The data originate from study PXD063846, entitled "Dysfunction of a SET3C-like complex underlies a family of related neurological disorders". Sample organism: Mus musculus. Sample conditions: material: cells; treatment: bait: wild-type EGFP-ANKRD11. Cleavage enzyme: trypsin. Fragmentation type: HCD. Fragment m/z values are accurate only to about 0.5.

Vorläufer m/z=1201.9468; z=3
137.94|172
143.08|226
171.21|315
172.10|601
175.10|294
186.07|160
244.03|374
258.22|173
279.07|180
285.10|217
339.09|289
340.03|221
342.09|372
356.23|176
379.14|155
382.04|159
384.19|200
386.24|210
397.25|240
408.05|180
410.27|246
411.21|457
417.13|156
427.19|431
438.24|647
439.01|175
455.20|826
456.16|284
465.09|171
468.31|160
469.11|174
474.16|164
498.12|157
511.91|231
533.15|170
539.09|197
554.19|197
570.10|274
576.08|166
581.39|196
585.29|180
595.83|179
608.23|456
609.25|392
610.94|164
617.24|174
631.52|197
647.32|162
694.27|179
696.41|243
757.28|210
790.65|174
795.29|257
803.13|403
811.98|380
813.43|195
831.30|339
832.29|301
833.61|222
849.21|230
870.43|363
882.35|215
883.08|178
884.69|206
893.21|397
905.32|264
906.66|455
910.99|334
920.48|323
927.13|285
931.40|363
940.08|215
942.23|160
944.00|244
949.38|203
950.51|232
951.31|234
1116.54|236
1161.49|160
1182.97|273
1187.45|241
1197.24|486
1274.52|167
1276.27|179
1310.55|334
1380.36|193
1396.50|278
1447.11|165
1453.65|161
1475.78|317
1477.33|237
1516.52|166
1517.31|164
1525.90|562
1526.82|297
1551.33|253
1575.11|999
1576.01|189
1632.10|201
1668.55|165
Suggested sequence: AVGNIVTGTDEQTQVVLNC(cam)DVLSHFPN(deam)LLSHPK, more likely than not, 75%; else AVGNIVTGTDEQTQVVLN(deam)C(cam)DVLSHFPNLLSHPK, less likely, 15%
The doubt is over which residue is modified.
Organism: Mus musculus; Neutral mass: 3602.819 Da
Peak labels, taking the likeliest candidate:
m/z 143.08: a2
m/z 171.21: b2
m/z 244.03: y2
m/z 342.09: b4
m/z 455.20: b5
m/z 456.16: b5 M+1
m/z 468.31: y4
m/z 554.19: b6
m/z 581.39: y5
m/z 595.83: y10^2
m/z 694.27: y6 or b8-H2O
m/z 795.29: b9-H2O
m/z 803.13: y14^2
m/z 813.43: b9
m/z 883.08: y15^2
m/z 906.66: y8
m/z 920.48: b18^2
m/z 931.40: y24^3
m/z 940.08: y16^2
m/z 1274.52: y22^2
m/z 1276.27: b24^2
m/z 1396.50: y24^2 or b14-H2O
m/z 1525.90: y27^2
m/z 1575.11: y28^2
m/z 1632.10: y29^2